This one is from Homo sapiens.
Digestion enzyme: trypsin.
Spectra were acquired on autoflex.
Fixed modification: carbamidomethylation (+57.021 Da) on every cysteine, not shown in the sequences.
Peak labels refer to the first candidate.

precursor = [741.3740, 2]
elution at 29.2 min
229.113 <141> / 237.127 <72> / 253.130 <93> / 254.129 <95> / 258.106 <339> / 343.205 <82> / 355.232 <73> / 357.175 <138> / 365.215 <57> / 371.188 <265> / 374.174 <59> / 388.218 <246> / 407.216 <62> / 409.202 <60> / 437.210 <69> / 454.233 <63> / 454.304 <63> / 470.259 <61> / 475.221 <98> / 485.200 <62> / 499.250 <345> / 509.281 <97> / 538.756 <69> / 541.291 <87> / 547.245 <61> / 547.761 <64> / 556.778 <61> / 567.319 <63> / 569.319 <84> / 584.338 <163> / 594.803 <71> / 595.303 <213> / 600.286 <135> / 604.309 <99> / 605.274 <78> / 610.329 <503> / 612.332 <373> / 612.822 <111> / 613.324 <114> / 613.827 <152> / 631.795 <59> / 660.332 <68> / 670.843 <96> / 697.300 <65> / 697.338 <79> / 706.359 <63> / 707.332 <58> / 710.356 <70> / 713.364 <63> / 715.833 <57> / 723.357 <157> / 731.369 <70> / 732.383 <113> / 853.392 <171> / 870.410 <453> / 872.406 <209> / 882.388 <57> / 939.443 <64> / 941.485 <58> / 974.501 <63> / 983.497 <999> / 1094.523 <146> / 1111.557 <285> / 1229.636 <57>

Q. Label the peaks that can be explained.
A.
253.130: y2 +PH
509.281: y4 +QK
610.329: y5 +T
870.410: y7 +EM
983.497: y8 +L
1111.557: y9 +Q
612.822: y10++ +L
258.106: b3 +AAD
371.188: b4 +L
499.250: b5 +Q
612.332: b6 +L
872.406: b8 +EM
1229.636: b11 +TQK
853.392: y7-NH3
1094.523: y9-NH3
547.761: y9-NH3++
604.309: y10-NH3++
697.338: y12-NH3++
595.303: b6-NH3
723.357: b7-H2O
584.338: a6
355.232: int. LQL
357.175: int. DLQ
374.174: int. LEM
470.259: int. DLQL
475.221: int. LEMT
613.324: y10++ M+1
613.827: y10++ M+2

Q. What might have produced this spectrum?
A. AADLQLEMTQKPH
Estimated confidence: near certain, 99%
Also possible: none close

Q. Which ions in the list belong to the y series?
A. y2, y4, y5, y7, y8, y9 and y10.

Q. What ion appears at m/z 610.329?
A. The ion observed at m/z 610.329 is y5. It represents the last 5 residues (TQKPH), charge 1+.

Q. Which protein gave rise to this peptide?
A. Branched-chain-amino-acid aminotransferase, mitochondrial (BCAT2, O15382), residues 34 to 46.

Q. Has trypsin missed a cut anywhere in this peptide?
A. None.